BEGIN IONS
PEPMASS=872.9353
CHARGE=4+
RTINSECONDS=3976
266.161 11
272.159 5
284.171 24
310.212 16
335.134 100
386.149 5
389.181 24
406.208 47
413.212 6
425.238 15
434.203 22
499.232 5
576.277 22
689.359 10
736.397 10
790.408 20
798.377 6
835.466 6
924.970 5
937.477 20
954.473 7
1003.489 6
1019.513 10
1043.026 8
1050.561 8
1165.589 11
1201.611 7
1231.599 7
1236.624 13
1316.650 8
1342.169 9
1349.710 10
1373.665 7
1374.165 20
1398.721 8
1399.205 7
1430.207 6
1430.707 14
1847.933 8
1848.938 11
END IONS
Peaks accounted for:
284.171	y2
413.212	y3
576.277	y4
689.359	y5
790.408	y6
937.477	y7
1050.561	y8
1165.589	y9
1236.624	y10
1349.710	y11
924.970	y15²⁺
1231.599	y20²⁺
1316.650	y22²⁺
1373.665	y23²⁺
1430.207	y24²⁺
335.134	b3
434.203	b4
266.161	y2-H2O
406.208	a4
272.159	int GLT
310.212	int PVI
1374.165	y23²⁺ M+1
1430.707	y24²⁺ M+1
Proposed peptide: YGNVPVINGLTDLM(ox)HPC(cam)Q(deam)ILADLFTIYEHK (0.75); alternatively YGNVPVIN(deam)GLTDLM(ox)HPC(cam)QILADLFTIYEHK (0.15)
Protein match: Ornithine carbamoyltransferase (Cthe_1869, A3DGL1)
Location: 115-144
Measured neutral mass: 3487.712 Da

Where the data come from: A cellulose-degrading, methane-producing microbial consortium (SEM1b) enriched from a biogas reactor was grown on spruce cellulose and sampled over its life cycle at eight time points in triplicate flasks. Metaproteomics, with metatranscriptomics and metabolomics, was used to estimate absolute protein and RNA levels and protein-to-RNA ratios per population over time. enzyme=trypsin. Recorded with HCD fragmentation (instrument: Q Exactive).